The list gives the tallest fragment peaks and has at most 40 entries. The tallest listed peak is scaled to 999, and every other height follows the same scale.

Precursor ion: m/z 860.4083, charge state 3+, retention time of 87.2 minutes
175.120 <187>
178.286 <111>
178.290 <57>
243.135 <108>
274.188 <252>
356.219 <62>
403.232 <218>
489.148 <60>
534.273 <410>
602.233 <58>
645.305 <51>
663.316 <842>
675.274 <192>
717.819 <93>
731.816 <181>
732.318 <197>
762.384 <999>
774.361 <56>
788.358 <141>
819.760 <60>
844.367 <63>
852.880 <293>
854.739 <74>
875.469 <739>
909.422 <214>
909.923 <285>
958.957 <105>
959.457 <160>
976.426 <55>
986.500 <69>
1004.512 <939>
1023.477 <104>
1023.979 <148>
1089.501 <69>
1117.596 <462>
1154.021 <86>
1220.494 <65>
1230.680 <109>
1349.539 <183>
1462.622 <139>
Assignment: LNKC(+57.02)DMVDDEELLELVEMEVR, probability 99%
Chemical formula: C107H179N27O40S3 | Theoretical neutral mass: 2578.1965 Da | Intensity explained: 94% | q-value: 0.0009 | Species: Escherichia coli | Termini: one end was not made by the enzyme | Order not fixed by the main ion series: L1-D8, D9-E10
Ion assignments: 175.12 [y1], 243.14 [int EL], 274.19 [y2], 356.22 [int ELL], 403.23 [y3], 489.15 [int DDEE], 534.27 [y4], 602.23 [b10-17(2+)], 645.31 [y5-18], 663.32 [y5], 675.27 [b11(2+)], 731.82 [b12(2+)], 732.32 [b12(2+)+i], 762.38 [y6], 788.36 [b13(2+)], 844.37 [b7-17], 852.88 [b14(2+)], 854.74 [parent-17(3+)], 875.47 [y7], 909.42 [b15(2+)], 909.92 [b15(2+)+i], 958.96 [b16(2+)], 959.46 [b16(2+)+i], 976.43 [b8], 986.50 [y8-18], 1004.51 [y8], 1023.48 [b17(2+)], 1023.98 [y17-17(2+)], 1117.60 [y9], 1220.49 [b10], 1230.68 [y10], 1349.54 [b11], 1462.62 [b12]

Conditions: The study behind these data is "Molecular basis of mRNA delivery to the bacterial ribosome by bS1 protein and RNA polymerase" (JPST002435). The sample analysed here came from Escherichia coli. Sample conditions: fraction: peptide SEC fraction 7. Proteins were digested with trypsin. Spectra from Orbitrap Fusion Lumos, fragmentation method HCD.